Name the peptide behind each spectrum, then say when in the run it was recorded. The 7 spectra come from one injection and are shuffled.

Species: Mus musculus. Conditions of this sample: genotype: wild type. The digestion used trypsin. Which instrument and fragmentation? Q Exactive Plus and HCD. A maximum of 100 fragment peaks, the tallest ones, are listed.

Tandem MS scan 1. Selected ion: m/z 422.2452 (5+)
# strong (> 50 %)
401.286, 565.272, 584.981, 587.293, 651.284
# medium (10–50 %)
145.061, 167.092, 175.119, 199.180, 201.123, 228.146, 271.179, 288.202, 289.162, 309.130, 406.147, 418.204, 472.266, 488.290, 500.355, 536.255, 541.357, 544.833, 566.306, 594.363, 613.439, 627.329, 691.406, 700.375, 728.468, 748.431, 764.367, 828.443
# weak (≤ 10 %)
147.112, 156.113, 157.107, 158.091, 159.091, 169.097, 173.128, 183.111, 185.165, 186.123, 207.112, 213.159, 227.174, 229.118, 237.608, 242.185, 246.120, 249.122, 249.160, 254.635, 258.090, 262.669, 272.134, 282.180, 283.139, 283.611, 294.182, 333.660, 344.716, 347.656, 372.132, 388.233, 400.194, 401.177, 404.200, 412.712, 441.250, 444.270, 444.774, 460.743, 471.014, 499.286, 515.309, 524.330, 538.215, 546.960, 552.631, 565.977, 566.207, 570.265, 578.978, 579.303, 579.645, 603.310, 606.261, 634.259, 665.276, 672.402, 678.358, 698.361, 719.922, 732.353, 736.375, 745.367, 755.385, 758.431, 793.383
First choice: IIKPC[Carbamidomethyl]NH[Carbamidomethyl]VLSLSFPIRR [probable, 90%]
Fragment ions: 584.981 y14+++ | 175.119 y1 | 544.833 y9++ | 594.363 y10++ | 488.290 y8++ | 271.179 y4++ | 828.443 y13++ | 691.406 y11++ | 199.180 a2 | 541.357 y4 | 748.431 y12++ | 524.330 y4-NH3 | 388.233 y6++ | 444.774 y7++ | 158.091 y1-NH3 | 758.431 y6-NH3 | 552.631 y13+++ | 344.716 y5++ | 227.174 b2 | 157.107 y1-H2O | 372.132 int PC[Carbamidomethyl]N | 460.743 b7++ | 499.286 y12+++ | 262.669 y4-NH3++
tR = 101.9 min

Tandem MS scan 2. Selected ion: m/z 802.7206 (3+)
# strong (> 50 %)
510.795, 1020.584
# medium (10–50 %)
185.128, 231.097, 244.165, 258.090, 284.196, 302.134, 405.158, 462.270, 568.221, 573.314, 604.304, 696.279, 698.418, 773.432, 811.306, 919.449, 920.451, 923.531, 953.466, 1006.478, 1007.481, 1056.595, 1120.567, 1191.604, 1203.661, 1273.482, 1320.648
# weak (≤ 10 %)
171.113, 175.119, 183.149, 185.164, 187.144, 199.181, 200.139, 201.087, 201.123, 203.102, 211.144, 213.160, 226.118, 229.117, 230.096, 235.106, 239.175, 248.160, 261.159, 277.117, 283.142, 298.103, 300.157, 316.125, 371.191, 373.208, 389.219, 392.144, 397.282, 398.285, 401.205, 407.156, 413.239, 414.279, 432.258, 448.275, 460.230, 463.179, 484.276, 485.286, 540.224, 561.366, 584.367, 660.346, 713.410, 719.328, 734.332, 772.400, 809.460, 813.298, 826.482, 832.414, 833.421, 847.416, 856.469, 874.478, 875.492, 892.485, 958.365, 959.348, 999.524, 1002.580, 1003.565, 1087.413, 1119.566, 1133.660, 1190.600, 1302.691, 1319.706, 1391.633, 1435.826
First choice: PC[Carbamidomethyl]FYQDFEADIPPQHLSLTK [confident, 99%]
Fragment ions: 1020.584 y9 | 510.795 y9++ | 811.306 b6 | 1273.482 b10 | 923.531 y8 | 258.090 b2 | 405.158 b3 | 696.279 b5 | 568.221 b4 | 462.270 y8++ | 698.418 y6 | 573.314 int PPQHL | 1087.413 b8 | 300.157 int ADI | 201.123 int LS | 1002.580 y9-H2O | 448.275 y4 | 660.346 int PPQHLS | 248.160 y2 | 230.096 a2 | 277.117 int FE | 540.224 a4 | 460.230 int PPQH | 229.117 int DI | 201.087 int EA | 183.149 int IP-CO | 211.144 int IP | 847.416 y15-NH3++ | 392.144 int DFE | 226.118 int PQ | 1133.660 y10 | 1302.691 y12-NH3 | 826.482 y7 | 463.179 int DFEA | 407.156 int YQD
tR = 130.9 min

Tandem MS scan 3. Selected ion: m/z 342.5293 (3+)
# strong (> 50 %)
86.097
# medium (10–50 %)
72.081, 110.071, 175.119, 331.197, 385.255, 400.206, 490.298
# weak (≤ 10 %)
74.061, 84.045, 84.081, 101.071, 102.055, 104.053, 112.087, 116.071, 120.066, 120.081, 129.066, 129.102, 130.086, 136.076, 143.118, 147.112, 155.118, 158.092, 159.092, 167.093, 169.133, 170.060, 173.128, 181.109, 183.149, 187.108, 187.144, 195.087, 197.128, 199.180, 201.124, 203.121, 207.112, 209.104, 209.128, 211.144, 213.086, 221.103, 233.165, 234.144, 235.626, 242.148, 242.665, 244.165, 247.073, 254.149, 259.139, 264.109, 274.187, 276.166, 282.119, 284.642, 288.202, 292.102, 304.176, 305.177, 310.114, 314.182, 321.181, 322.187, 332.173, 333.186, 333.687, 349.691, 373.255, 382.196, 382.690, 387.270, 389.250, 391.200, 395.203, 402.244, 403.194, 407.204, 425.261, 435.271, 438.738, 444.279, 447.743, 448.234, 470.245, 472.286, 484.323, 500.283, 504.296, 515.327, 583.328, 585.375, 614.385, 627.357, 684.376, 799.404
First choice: ILN[Deamidated]GHTLTR [confident, 99%]
Fragment ions: 86.097 immonium L/I | 110.071 immonium H | 175.119 y1 | 490.298 y4 | 400.206 y7++ | 74.061 immonium T | 305.177 y5-H2O++ | 199.180 a2 | 391.200 y7-H2O++ | 314.182 y5++ | 799.404 y7 | 389.250 y3 | 195.087 int GH | 333.687 y6-H2O++ | 448.234 y8-NH3++ | 310.114 int N[Deamidated]GH | 684.376 y6 | 158.092 y1-NH3 | 382.196 b4-NH3 | 276.166 y2 | 627.357 y5 | 167.093 int GH-CO | 112.087 immonium R-NH3 | 472.286 y4-H2O | 259.139 y2-NH3 | 447.743 y8-H2O++
tR = 46.6 min

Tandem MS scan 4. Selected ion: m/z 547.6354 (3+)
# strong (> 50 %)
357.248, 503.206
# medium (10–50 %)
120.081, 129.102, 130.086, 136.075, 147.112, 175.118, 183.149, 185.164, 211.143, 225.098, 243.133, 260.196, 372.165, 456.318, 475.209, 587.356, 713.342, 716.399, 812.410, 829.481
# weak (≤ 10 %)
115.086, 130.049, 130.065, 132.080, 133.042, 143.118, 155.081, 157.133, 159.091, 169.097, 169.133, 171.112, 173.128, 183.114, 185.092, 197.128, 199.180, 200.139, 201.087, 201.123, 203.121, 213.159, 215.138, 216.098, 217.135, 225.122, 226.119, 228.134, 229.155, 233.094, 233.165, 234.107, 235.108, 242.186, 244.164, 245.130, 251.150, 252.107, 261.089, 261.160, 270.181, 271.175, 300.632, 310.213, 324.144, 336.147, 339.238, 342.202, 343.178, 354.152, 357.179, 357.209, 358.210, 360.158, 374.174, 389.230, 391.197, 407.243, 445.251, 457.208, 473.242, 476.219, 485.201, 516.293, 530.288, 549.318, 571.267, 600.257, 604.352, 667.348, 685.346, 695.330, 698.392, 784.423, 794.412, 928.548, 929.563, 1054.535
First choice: HSFMPIVLEMVPLK [confident, 99%]
Fragment ions: 357.248 y3 | 503.206 b4 | 713.342 b6 | 120.081 immonium F | 183.149 int PI-CO | 147.112 y1 | 716.399 y6 | 372.165 b3 | 829.481 y7 | 243.133 int LE | 211.143 int PI | 812.410 b7 | 129.102 y1-H2O | 587.356 y5 | 225.098 b2 | 130.086 y1-NH3 | 185.164 int IV-CO | 475.209 a4 | 456.318 y4 | 260.196 y2 | 300.632 b5++ | 215.138 int LE-CO | 685.346 a6 | 928.548 y8 | 374.174 int LEM | 213.159 int IV | 342.202 int VLE | 695.330 b6-H2O | 473.242 int VLEM | 698.392 y6-H2O | 197.128 int VP | 261.089 int EM | 354.152 b3-H2O | 600.257 b5 | 339.238 y3-H2O | 310.213 int PIV | 235.108 int SF | 225.122 int LE-H2O | 252.107 b4++ | 357.179 b6++ | 233.094 int EM-CO | 169.133 int VP-CO | 360.158 int EMV | 242.186 y2-H2O | 1054.535 b9 | 457.208 int EMVP
tR = 155.3 min

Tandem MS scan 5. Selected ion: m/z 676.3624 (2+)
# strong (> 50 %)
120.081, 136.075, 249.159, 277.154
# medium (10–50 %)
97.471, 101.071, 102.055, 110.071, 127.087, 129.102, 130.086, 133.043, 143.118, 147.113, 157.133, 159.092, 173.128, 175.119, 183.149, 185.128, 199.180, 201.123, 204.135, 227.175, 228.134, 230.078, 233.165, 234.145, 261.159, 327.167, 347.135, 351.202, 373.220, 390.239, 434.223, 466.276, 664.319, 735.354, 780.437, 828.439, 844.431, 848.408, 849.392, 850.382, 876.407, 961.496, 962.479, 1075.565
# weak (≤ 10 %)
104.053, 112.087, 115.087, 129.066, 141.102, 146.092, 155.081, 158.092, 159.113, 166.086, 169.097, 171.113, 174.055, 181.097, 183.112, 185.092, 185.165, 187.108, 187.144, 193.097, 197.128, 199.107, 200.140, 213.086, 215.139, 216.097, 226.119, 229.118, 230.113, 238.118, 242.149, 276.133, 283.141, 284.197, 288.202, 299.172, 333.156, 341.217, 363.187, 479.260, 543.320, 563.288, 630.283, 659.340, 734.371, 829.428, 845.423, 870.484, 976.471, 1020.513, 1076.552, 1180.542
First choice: YLILNATQ[Deamidated]AESK [probable, 95%]
Fragment ions: 136.075 immonium Y | 249.159 a2 | 277.154 b2 | 962.479 y9 | 129.102 y1-H2O | 849.392 y8 | 147.113 y1 | 1075.565 y10 | 102.055 immonium E | 130.086 y1-NH3 | 390.239 b3 | 664.319 y6 | 234.145 y2 | 735.354 y7 | 434.223 y4 | 299.172 int LNA | 363.187 y3 | 341.217 int ILN
tR = 84.3 min

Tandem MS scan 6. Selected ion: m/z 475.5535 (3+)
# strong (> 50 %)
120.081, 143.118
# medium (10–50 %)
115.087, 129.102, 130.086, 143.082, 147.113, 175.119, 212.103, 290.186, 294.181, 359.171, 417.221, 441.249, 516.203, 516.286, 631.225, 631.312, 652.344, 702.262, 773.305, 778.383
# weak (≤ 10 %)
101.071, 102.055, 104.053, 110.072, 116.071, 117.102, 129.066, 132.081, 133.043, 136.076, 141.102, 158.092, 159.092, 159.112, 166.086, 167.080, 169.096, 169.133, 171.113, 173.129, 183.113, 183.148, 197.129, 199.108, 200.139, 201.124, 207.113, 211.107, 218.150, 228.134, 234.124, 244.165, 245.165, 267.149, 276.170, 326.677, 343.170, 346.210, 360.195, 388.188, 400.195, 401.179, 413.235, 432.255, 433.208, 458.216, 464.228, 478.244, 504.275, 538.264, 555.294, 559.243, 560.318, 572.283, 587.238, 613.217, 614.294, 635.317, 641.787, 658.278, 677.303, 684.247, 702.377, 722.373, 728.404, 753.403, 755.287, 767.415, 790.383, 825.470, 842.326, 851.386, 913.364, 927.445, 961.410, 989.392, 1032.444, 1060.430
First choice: AADREDDPNFFK [confident, 99%]
Fragment ions: 120.081 immonium F | 115.087 a2 | 652.344 y5 | 147.113 y1 | 129.102 y1-H2O | 773.305 b7 | 130.086 y1-NH3 | 294.181 y2 | 516.203 int DRED | 441.249 y3 | 359.171 int PNF | 143.082 b2 | 555.294 y4 | 677.303 y11++ | 641.787 y10++ | 658.278 b6 | 326.677 y5++ | 102.055 immonium E | 343.170 int ADR | 538.264 y4-NH3 | 755.287 b7-H2O | 635.317 y5-NH3 | 401.179 int DRE | 276.170 y2-H2O
tR = 59.7 min

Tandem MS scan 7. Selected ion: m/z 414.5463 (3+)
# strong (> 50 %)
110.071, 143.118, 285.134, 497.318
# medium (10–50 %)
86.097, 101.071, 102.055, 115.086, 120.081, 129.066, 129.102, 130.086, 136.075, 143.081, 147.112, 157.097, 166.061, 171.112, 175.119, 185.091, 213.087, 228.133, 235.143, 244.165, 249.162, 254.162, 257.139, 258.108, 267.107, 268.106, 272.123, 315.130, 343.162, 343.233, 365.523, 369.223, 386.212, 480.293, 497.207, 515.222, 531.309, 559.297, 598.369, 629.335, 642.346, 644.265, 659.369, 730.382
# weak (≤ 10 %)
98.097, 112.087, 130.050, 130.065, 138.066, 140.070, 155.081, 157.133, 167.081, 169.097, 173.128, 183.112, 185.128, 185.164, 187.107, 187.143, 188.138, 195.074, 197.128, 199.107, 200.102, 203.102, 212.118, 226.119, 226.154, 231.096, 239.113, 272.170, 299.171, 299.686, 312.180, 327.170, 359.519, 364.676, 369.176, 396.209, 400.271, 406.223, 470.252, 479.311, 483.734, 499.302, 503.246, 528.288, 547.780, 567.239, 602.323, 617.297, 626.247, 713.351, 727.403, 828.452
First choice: FHETETPRPK [confident, 99%]
Fragment ions: 497.318 y4 | 110.071 immonium H | 285.134 b2 | 120.081 immonium F | 129.102 y1-H2O | 102.055 immonium E | 147.112 y1 | 130.086 y1-NH3 | 598.369 y5 | 365.523 y9+++ | 497.207 b4-H2O | 249.162 y4++ | 257.139 a2 | 515.222 b4 | 244.165 y2 | 644.265 b5 | 480.293 y4-NH3 | 828.452 y7 | 727.403 y6 | 479.311 y4-H2O | 547.780 y9++ | 226.154 y2-H2O | 112.087 immonium R-NH3 | 299.686 y5++
tR = 28.6 min